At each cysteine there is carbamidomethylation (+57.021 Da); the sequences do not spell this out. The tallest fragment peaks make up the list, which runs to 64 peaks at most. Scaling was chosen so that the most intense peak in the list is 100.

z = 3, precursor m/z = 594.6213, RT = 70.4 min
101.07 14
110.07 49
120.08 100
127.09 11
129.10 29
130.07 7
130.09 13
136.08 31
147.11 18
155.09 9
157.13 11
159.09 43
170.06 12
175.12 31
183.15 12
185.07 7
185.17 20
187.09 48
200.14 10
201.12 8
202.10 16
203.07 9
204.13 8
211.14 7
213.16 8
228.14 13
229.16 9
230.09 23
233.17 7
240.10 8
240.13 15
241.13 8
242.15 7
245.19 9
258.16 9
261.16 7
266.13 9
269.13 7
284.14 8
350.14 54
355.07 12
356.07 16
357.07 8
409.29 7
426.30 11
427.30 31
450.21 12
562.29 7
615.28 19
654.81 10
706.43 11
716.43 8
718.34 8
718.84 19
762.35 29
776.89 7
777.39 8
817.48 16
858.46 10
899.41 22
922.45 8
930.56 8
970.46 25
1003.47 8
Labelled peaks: 101.07 -> imm Q; 110.07 -> imm H; 120.08 -> imm F; 159.09 -> imm W; 175.12 -> y1; 200.14 -> internal-VQ-CO; 202.10 -> a1; 228.14 -> internal-VQ; 230.09 -> b1; 269.13 -> internal-GNP; 450.21 -> y8 2+; 615.28 -> y6; 654.81 -> y12-NH3 2+; 718.34 -> y13-H2O 2+; 718.84 -> y13-NH3 2+; 762.35 -> y7; 776.89 -> y14 2+; 777.39 -> y14 2+ iso1; 899.41 -> y8; 970.46 -> y9; 1003.47 -> b8-NH3
Best hit: [Carbamyl]-WVQQNIAHFGGNPDR
How sure: 90%
Modified residues: carbamylation on the N-terminus | Formula: C78H112N26O23 | Matched intensity: 45% | Protein: Cocaine esterase (CES2, O00748) | Position in protein: 207-221 | Measured neutral mass: 1780.842 Da

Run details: Sample origin: Homo sapiens. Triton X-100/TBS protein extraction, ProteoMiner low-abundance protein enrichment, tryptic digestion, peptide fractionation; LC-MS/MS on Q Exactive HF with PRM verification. Sample conditions: material: liver tissue; method: LC-MS/MS, Q Exactive HF. The peptides come from proteins digested with trypsin. Spectra were acquired by HCD fragmentation.